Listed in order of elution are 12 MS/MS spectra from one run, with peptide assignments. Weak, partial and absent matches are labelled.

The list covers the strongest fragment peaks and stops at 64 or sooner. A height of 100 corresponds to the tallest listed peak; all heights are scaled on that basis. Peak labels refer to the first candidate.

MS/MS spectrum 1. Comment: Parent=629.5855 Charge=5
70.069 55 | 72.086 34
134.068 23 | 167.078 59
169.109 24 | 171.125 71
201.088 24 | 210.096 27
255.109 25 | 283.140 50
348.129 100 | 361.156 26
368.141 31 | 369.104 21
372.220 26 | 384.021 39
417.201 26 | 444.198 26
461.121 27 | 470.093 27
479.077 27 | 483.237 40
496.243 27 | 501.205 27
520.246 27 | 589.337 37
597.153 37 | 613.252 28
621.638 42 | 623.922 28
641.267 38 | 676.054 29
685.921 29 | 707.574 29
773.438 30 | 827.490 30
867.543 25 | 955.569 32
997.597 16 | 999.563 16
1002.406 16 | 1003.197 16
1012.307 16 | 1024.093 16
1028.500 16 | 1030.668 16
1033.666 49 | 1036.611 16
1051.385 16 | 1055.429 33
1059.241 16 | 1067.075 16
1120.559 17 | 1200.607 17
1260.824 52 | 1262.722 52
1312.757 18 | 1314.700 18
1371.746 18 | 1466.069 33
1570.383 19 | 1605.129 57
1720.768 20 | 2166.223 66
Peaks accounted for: none made
Suggested sequence: none found
Observed mass: 3142.891 Da

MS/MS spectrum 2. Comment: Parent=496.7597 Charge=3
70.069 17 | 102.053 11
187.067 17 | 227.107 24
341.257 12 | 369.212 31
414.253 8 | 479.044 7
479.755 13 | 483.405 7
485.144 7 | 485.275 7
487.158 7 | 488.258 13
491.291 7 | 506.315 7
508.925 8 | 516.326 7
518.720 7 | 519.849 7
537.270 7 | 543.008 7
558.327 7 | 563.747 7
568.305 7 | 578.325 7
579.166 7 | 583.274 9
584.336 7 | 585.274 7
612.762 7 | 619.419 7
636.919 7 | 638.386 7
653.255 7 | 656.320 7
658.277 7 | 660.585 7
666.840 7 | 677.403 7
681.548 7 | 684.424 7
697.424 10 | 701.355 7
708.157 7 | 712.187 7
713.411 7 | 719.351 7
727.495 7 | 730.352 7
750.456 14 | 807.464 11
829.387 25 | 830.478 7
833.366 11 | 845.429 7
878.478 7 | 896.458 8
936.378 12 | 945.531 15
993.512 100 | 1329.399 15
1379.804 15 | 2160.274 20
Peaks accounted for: none made
Suggested sequence: none found
Observed mass: 1487.257 Da

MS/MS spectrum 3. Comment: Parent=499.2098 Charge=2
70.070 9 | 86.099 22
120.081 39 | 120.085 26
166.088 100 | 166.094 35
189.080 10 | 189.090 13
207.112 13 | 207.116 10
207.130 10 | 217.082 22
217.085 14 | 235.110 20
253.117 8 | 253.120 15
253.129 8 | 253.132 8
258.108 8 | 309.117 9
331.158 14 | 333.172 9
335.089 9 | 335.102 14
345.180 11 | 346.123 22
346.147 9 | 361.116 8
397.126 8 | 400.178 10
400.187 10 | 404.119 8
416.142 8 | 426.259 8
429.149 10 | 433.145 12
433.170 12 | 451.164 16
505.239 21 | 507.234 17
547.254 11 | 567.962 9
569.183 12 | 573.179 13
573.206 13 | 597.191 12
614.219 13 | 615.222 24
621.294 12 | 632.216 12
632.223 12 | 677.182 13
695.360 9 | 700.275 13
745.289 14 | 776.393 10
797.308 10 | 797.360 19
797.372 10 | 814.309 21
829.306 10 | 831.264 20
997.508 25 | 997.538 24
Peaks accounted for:
y1 +F	166.088
y2 +S	253.117
b2 +SE	217.082
b3 +E	346.123
b6 +NGD	632.216
b7 +L	745.289
y2-H2O	235.110
b8-H2O	814.309
a2	189.090
int(NGDL)	400.178
int(ENGD)	416.142
Imm-L/I	86.099
Imm-F	120.081
Suggested sequence: SEENGDLSF (confidence 90%)
Molecular formula: C41H60N10O19; Theoretical neutral mass: 996.4036 Da; Mass error: +1.4 ppm; Share of listed intensity explained: 32%; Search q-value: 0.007; From protein: Nuclear mitotic apparatus protein 1 (NUMA1, Q14980); Species: Homo sapiens; Observed mass: 996.405 Da; Residues the ladder does not order: S1-E2, N4-D6

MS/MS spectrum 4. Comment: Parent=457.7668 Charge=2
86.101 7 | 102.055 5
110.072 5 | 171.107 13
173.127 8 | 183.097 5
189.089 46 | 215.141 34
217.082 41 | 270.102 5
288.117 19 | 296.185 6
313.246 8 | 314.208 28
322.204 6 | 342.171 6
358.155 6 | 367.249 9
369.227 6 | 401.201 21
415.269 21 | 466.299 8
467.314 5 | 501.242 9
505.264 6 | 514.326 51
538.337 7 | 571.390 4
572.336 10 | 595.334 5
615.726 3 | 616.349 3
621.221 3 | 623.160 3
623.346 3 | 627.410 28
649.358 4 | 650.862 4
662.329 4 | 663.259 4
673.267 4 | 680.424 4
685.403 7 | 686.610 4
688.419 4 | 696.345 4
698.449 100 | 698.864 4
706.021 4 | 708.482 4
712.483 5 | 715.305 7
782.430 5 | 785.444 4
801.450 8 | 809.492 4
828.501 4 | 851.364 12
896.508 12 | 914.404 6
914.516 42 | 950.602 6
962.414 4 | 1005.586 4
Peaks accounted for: none made
Suggested sequence: no reliable match
Observed mass: 913.519 Da

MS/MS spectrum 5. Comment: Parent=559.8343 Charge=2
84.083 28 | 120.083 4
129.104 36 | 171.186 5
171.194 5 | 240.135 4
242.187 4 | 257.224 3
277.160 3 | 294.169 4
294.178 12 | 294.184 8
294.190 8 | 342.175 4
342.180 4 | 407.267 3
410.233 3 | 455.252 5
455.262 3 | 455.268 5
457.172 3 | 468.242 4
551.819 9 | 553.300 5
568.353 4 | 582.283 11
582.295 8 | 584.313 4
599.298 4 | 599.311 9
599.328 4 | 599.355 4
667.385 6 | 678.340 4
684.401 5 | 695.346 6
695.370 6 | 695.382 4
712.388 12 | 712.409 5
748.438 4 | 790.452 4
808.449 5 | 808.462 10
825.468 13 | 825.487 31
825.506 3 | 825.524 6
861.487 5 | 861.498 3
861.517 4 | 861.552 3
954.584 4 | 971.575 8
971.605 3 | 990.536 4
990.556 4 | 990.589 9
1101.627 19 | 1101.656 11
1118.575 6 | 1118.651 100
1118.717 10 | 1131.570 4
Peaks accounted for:
y2 +KF	294.184
y3 +L	407.267
y6 +NNL	748.438
y7 +L	861.517
y8 +E	990.556
b5	599.311
b6 +L	712.409
b7 +L	825.487
y2-NH3	277.160
b2-H2O	240.135
b4-NH3	468.242
b5-NH3	582.283
b6-NH3	695.370
b7-NH3	808.462
a6	684.401
prec	1118.651
int(LNN)	342.180
int(LNNL)	455.262
Imm-K-NH3	84.083
Imm-F	120.083
Suggested sequence: KELNNLLKF (confidence 98%)
Molecular formula: C52H87N13O14; Theoretical neutral mass: 1117.6495 Da; Mass error: +4.0 ppm; Share of listed intensity explained: 47%; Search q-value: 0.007; From protein: Anaphase-promoting complex subunit 5 (ANAPC5, Q9UJX4); Species: Homo sapiens; Observed mass: 1117.654 Da; Residues the ladder does not order: K8-F9

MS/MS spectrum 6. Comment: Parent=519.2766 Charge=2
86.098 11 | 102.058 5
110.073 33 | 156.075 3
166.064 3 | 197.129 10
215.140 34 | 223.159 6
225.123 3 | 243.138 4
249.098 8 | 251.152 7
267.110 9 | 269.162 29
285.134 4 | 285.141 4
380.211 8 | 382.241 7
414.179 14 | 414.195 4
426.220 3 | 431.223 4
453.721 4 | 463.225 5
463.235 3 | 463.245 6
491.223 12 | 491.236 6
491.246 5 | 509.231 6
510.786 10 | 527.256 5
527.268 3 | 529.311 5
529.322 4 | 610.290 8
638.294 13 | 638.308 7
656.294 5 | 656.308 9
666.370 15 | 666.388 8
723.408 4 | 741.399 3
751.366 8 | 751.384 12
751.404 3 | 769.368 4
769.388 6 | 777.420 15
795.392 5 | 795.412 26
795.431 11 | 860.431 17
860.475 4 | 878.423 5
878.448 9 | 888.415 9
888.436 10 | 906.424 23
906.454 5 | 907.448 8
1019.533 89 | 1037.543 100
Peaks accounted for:
y2 +HI	269.162
y3 +I	382.241
y4 +F	529.311
y5 +H	666.370
y6 +E	795.412
b2 +EI	243.138
b4 +EH	509.231
b5 +F	656.308
b6 +I	769.388
b7 +H	906.454
b7^2	453.721
y2-H2O	251.152
y6-H2O	777.420
b2-H2O	225.123
b4-H2O	491.223
b5-H2O	638.294
b6-H2O	751.384
b7-H2O	888.436
a1	102.058
a2	215.140
a6	741.399
a7	878.448
prec	1037.543
int(EHF)	414.179
int(IEHF)	527.256
Imm-L/I	86.098
Imm-H	110.073
Suggested sequence: EIEHFIHI (confidence 60%); alternatively EIEHFIHL (confidence 35%)
The I/L forms fit the peaks equally well.
Observed mass: 1036.539 Da

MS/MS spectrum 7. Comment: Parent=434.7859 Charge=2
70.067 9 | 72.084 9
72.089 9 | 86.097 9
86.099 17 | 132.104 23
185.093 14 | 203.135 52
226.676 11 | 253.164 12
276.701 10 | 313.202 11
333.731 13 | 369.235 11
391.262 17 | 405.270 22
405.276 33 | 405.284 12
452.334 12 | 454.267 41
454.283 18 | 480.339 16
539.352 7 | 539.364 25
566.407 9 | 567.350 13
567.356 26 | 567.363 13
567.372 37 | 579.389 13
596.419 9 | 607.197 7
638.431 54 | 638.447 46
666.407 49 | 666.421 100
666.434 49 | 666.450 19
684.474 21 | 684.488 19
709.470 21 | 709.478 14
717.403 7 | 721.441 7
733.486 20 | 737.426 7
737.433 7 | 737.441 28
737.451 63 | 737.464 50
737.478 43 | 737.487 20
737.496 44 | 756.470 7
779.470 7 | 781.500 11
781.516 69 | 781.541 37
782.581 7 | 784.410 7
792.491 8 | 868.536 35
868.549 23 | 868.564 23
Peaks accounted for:
y1 +L	132.104
y2 +A	203.135
y6	684.474
y7 +P	781.541
y7^2	391.262
b2 +SP	185.093
b4 +LR	454.283
b5 +I	567.363
b6 +V	666.434
b6^2	333.731
b7 +A	737.464
b7^2	369.235
a5	539.364
a6	638.431
a7	709.478
prec	868.564
Imm-P	70.067
Imm-L/I	86.097
Suggested sequence: SPLRIVAL (confidence 90%)
Molecular formula: C40H73N11O10; Theoretical neutral mass: 867.5542 Da; Mass error: +3.5 ppm; Share of listed intensity explained: 31%; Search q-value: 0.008; From protein: Protocadherin-15 (PCDH15, Q96QU1); Species: Homo sapiens; Observed mass: 867.557 Da; Residues the ladder does not order: L3-R4

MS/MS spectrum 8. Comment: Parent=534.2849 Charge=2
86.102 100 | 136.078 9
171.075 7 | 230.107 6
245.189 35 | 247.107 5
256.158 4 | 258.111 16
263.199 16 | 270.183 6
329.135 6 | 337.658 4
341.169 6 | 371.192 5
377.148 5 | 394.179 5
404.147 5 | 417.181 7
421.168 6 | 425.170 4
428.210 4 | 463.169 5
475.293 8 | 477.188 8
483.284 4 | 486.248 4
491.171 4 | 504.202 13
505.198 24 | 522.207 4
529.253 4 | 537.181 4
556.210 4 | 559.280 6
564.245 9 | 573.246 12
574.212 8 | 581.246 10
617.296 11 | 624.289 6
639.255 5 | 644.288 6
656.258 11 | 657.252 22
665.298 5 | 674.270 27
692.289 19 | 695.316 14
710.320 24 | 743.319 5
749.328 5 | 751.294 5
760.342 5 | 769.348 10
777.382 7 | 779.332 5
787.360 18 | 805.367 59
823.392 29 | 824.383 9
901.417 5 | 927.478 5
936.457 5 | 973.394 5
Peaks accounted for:
y2 +LL	245.189
b2 +QE	258.111
b3 +Y	421.168
b4 +T	522.207
b6 +ST	710.320
b7 +L	823.392
b8 +L	936.457
b3-NH3	404.147
b4-H2O	504.202
b4-NH3	505.198
b6-H2O	692.289
b7-H2O	805.367
a2	230.107
Imm-Y	136.078
b7 13C	824.383
Suggested sequence: QEYTSTLLL (confidence 90%)
Molecular formula: C48H78N10O17; Theoretical neutral mass: 1066.5546 Da; Mass error: +0.6 ppm; Share of listed intensity explained: 36%; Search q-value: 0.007; From protein: SAM domain-containing protein SAMSN-1 (SAMSN1, Q9NSI8); Species: Homo sapiens; Observed mass: 1066.555 Da; Residues the ladder does not order: Q1-E2, S5-T6

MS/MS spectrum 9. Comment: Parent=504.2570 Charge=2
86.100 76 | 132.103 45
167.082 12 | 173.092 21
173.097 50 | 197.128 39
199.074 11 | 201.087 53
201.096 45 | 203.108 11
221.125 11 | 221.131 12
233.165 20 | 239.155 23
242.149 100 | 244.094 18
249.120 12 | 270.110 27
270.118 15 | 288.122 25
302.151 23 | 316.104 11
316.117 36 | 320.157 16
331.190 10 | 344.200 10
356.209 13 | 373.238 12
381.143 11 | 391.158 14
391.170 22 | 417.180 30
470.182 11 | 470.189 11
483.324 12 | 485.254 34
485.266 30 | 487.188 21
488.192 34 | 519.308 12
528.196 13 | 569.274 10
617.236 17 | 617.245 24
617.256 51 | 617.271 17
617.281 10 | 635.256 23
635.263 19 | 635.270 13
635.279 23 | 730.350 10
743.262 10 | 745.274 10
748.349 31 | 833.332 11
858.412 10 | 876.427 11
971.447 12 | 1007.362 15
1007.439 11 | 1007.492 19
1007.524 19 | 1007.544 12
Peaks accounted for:
y1 +I	132.103
y3 +LQ	373.238
b2 +AE	201.087
b3 +D	316.117
b5 +AT	488.192
b6 +F	635.270
b7 +L	748.349
b8 +Q	876.427
y2-H2O	242.149
y3-NH3	356.209
b5-H2O	470.189
b6-H2O	617.256
b7-H2O	730.350
b8-H2O	858.412
a2	173.092
a3	288.122
int(ATF-H2O)	302.151
int(ATF)	320.157
Suggested sequence: AEDATFLQI (confidence 90%)
Molecular formula: C45H70N10O16; Theoretical neutral mass: 1006.4971 Da; Mass error: +2.3 ppm; Share of listed intensity explained: 37%; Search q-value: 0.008; From protein: Zinc finger protein GLIS3 (GLIS3, Q8NEA6); Species: Homo sapiens; Observed mass: 1006.499 Da; Residues the ladder does not order: A1-E2, A4-T5

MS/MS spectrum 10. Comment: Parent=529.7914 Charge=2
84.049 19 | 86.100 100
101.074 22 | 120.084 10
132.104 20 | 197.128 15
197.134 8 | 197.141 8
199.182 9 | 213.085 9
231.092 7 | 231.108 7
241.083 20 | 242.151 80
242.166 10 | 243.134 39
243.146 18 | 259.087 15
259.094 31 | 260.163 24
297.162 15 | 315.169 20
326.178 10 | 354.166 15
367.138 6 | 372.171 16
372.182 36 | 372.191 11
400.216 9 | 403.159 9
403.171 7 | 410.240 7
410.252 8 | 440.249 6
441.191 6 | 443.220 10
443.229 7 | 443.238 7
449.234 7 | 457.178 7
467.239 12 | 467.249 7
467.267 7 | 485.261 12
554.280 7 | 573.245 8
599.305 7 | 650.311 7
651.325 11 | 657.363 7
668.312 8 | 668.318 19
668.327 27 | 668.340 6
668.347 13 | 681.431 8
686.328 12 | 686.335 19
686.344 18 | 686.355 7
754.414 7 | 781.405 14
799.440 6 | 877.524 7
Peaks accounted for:
y1 +L	132.104
y2 +Q	260.163
b2 +EE	259.094
b3 +I	372.182
b4 +I	485.261
b5 +N	599.305
b6 +S	686.335
b7 +L	799.440
y2-H2O	242.151
y2-NH3	243.134
y4-NH3	443.238
b2-H2O	241.083
b3-H2O	354.166
b4-H2O	467.249
b6-H2O	668.327
b7-H2O	781.405
a2	231.092
int(INS-H2O)	297.162
int(INS)	315.169
int(NSLQ)	443.229
Imm-L/I	86.100
Imm-Q	101.074
Suggested sequence: EEIINSLQL (confidence 98%)
Molecular formula: C46H79N11O17; Theoretical neutral mass: 1057.5655 Da; Mass error: +2.6 ppm; Share of listed intensity explained: 56%; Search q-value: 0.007; From protein: Cap-specific mRNA (nucleoside-2'-O-)-methyltransferase 2 (CMTR2, Q8IYT2); Species: Homo sapiens; Observed mass: 1057.568 Da; Residues the ladder does not order: none

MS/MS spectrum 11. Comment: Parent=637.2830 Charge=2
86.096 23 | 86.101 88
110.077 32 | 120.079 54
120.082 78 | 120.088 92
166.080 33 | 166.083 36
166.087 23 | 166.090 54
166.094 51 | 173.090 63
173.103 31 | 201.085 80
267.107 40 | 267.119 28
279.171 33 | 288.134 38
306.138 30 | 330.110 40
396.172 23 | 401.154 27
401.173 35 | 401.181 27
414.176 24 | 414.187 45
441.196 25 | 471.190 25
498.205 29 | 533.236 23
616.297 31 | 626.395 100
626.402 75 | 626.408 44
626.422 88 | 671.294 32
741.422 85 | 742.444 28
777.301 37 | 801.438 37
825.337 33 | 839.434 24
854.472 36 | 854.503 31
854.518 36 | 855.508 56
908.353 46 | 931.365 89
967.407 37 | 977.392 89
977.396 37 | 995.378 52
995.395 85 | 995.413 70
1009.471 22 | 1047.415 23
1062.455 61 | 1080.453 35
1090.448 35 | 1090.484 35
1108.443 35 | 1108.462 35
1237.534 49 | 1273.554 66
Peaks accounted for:
y1 +F	166.087
y2 +L	279.171
b2 +AE	201.085
b7	908.353
b8 +S	995.395
b8^2	498.205
b9 +L	1108.462
y8-CH4SO	1009.471
b3-H2O	330.110
b8-H2O	977.392
b9-H2O	1090.484
a2	173.090
a8	967.407
prec	1273.554
int(FEH-H2O)	396.172
int(FEH)	414.176
Imm-L/I	86.096
Imm-F	120.082
Suggested sequence: AEM[Oxidation]FEHFSLF (confidence 90%)
Molecular formula: C60H80N12O17S; Theoretical neutral mass: 1272.5485 Da; Mass error: +2.3 ppm; Share of listed intensity explained: 29%; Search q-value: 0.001; From protein: GPI-anchor transamidase component PIGU (PIGU, Q9H490); Species: Homo sapiens; Observed mass: 1272.551 Da; Residues the ladder does not order: A1-E2, M3-F7

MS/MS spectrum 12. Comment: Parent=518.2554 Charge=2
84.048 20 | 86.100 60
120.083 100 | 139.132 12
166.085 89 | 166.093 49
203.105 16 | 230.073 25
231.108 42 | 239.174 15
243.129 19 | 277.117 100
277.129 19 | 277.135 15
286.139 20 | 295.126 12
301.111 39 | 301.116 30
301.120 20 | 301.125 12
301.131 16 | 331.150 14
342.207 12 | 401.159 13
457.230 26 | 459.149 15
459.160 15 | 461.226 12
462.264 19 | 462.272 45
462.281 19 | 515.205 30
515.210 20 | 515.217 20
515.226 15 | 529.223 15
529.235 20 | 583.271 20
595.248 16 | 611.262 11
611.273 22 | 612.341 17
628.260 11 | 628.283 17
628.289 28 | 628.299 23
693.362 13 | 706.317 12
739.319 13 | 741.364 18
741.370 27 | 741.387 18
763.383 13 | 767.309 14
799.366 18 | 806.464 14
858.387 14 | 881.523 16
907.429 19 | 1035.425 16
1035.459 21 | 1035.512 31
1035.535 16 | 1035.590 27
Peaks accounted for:
y1 +F	166.085
y2 +E	295.126
b2 +ND	230.073
b3 +A	301.116
b5 +VD	515.210
b6 +L	628.289
b7 +L	741.370
y2-H2O	277.117
b6-NH3	611.262
int(DAV)	286.139
int(DAVD)	401.159
Imm-F	120.083
Suggested sequence: NDAVDLLEF (confidence 95%)
Molecular formula: C46H70N10O17; Theoretical neutral mass: 1034.4920 Da; Mass error: +4.1 ppm; Share of listed intensity explained: 31%; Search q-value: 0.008; From protein: Intraflagellar transport protein 80 homolog (IFT80, Q9P2H3); Species: Homo sapiens; Observed mass: 1034.496 Da; Residues the ladder does not order: N1-D2, V4-D5

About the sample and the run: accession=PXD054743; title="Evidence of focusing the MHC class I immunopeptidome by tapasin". Organism(s): Homo sapiens. The sample: strain: LCL 721.220; material: B-lymphoblast cell line; genotype: HLA-B*44:05 W147A mutant with tapasin; extract: MHC class I immunoaffinity purified peptides, acid eluted; fraction: 4. Enzyme: none (no digestion step). The mass spectrometer used for acquisition was TripleTOF 5600.